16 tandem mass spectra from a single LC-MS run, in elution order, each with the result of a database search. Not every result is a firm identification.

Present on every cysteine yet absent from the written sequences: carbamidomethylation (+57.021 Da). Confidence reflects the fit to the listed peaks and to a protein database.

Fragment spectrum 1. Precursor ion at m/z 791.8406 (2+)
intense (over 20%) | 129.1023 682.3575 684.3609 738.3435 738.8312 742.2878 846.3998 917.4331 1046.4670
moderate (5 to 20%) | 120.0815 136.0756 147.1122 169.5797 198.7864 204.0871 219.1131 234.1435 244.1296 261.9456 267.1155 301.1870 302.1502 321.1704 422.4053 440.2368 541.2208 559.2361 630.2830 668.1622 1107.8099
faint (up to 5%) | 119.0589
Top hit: no peptide assigned
Observed mass: 1581.667 Da

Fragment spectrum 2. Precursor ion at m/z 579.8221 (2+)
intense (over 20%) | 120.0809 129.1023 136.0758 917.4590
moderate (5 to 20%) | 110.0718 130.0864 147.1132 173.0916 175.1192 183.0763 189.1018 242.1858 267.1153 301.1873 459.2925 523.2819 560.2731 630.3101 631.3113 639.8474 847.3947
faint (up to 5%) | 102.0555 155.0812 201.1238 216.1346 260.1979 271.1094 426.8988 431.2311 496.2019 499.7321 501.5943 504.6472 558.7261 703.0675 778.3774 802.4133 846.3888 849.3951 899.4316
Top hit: LKDDEVAQLK
How sure: highly likely
Elemental formula: C50H87N13O18
Precursor mass error: +0.4 ppm
Observed mass: 1157.630 Da
Residues the ladder does not order: D3-V6, A7-Q8
Annotation: 102.06 (immonium E), 129.10 (y1-H2O), 130.09 (y1-NH3), 147.11 (y1), 242.19 (b2), 260.20 (y2), 459.29 (y4), 523.28 (y9++), 917.46 (y8)

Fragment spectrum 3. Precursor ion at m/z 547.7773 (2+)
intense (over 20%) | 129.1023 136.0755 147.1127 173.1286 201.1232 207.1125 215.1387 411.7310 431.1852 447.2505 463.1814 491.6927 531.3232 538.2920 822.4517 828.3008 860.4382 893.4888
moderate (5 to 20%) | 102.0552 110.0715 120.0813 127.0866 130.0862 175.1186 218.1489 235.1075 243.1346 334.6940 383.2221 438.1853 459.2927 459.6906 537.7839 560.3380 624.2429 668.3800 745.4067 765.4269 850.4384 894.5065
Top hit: no confident match
Observed mass: 1093.540 Da

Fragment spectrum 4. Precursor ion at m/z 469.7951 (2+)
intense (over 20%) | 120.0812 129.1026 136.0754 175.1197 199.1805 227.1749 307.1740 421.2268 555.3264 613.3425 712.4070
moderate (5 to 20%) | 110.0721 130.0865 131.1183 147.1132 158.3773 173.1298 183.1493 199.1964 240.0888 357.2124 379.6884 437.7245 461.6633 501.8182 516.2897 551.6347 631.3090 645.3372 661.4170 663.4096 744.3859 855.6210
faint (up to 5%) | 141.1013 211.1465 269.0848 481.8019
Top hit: IIVPLNNR
How sure: about even
Observed mass: 937.576 Da
Annotation: 175.12 (y1), 199.18 (a2), 227.17 (b2), 307.17 (y5++), 516.29 (y4), 613.34 (y5), 712.41 (y6)

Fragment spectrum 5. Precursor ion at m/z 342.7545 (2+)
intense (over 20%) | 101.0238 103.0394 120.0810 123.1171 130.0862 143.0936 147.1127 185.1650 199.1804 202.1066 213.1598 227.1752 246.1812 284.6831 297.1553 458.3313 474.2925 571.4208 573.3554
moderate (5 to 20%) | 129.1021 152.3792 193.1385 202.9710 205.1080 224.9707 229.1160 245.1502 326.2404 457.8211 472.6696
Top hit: no reliable match
Observed mass: 683.494 Da

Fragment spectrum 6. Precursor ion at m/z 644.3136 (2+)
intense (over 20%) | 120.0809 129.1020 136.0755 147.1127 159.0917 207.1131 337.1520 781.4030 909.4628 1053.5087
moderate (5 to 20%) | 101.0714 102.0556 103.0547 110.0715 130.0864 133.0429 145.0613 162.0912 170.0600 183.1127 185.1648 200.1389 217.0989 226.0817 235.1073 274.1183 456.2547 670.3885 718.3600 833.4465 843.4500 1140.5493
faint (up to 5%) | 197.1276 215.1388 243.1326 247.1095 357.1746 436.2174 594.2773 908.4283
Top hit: FSGSGAGTDFTLK
How sure: highly likely
Elemental formula: C57H86N14O20
Precursor mass error: -1.3 ppm
Observed mass: 1286.613 Da
Residues the ladder does not order: G3-S4, G5-A6, G7-L12
Annotation: 120.08 (immonium F), 129.10 (y1-H2O), 130.09 (y1-NH3), 145.06 (int SG), 147.11 (y1), 197.13 (int TL-H2O), 207.11 (a2), 215.14 (int TL), 217.10 (b2-H2O), 235.11 (b2), 274.12 (b3-H2O), 781.40 (y7), 909.46 (y9), 1053.51 (y11), 1140.55 (y12)

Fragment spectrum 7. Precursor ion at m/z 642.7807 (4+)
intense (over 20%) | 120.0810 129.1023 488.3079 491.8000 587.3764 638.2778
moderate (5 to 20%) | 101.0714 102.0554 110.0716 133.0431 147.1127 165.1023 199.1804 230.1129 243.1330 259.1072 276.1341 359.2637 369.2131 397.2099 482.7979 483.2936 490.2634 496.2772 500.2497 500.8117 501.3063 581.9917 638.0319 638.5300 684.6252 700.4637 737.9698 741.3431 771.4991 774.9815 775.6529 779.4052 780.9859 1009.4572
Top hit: unidentified
Observed mass: 2567.094 Da

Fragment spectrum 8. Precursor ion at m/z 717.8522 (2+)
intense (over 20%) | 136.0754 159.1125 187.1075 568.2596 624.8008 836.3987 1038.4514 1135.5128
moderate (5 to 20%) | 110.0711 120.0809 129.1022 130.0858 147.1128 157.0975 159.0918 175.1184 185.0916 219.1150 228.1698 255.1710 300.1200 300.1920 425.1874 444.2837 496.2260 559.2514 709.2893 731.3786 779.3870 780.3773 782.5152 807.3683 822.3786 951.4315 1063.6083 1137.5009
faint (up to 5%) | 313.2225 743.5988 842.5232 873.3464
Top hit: none found
Observed mass: 1433.690 Da

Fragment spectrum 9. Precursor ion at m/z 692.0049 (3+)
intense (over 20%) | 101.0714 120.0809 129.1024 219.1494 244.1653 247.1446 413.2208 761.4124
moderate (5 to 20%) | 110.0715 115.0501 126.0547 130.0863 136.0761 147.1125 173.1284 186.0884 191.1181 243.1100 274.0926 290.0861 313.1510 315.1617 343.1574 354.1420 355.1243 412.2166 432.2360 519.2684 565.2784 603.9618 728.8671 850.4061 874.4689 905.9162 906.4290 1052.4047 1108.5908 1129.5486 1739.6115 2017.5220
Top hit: not identified
Observed mass: 2072.993 Da

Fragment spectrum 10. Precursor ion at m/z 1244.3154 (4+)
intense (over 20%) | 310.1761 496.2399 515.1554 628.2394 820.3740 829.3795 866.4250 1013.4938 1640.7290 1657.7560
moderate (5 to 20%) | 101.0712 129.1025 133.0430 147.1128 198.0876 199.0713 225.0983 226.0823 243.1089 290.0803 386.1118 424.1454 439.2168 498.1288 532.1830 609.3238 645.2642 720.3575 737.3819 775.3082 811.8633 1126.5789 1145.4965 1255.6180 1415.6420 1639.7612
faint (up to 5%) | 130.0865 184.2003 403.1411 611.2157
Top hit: unknown
Observed mass: 4973.232 Da

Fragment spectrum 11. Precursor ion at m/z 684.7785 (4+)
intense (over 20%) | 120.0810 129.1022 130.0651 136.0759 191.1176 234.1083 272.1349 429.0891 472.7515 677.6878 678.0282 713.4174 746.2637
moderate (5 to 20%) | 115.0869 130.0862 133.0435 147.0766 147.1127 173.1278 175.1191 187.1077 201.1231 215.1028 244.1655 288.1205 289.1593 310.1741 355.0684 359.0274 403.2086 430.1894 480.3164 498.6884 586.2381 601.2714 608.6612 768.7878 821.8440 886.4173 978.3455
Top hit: not identified
Observed mass: 2735.085 Da

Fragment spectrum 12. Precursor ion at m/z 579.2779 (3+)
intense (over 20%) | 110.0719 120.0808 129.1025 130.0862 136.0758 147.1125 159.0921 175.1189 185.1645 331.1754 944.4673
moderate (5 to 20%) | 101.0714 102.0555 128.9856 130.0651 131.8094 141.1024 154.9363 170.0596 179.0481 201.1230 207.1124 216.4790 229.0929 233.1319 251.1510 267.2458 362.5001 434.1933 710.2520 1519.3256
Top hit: no peptide assigned
Observed mass: 1734.812 Da

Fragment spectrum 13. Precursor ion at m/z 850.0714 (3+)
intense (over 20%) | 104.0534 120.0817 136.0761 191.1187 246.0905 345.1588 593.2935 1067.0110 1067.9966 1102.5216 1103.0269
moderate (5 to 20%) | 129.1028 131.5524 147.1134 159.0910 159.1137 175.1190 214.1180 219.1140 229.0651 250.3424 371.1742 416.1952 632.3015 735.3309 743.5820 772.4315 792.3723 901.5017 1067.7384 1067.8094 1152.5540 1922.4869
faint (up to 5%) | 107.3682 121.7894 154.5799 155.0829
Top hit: MNVAPACLPERDWAESTLMTQK
How sure: about even
Observed mass: 2547.192 Da
Annotation: 104.05 (immonium M), 129.10 (y1-H2O), 147.11 (y1), 159.09 (immonium W), 214.12 (int NV), 229.07 (b2-NH3), 246.09 (b2), 345.16 (b3), 371.17 (int CLP), 416.20 (b4), 1067.01 (y18++), 1102.52 (y19++), 1103.03 (y19++ iso1)

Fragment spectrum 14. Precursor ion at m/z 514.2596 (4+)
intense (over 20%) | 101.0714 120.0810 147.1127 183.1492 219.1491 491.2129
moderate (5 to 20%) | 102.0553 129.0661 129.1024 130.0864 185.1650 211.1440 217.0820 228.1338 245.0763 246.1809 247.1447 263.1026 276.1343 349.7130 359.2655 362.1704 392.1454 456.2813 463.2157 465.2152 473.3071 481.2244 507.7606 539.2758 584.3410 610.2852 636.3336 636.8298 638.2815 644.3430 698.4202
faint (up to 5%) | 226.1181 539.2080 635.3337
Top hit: none found
Observed mass: 2053.009 Da

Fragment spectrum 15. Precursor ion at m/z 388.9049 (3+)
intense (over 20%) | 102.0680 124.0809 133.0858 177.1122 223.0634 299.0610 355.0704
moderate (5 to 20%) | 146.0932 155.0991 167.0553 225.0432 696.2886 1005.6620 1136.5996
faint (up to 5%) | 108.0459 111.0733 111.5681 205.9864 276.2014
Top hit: unassigned
Observed mass: 1163.693 Da

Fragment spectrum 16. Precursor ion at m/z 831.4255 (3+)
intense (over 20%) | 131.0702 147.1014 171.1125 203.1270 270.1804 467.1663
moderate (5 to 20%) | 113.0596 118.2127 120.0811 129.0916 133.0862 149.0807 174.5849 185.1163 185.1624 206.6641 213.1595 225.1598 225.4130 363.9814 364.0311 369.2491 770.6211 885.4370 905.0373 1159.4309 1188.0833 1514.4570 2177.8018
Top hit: none found
Observed mass: 2491.255 Da

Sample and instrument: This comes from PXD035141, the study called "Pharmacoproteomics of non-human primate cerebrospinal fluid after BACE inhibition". The specimen is from Macaca mulatta. Recorded for this sample: material: cerebrospinal fluid. Proteolysis: trypsin. Instrument and fragmentation method: Q Exactive, HCD.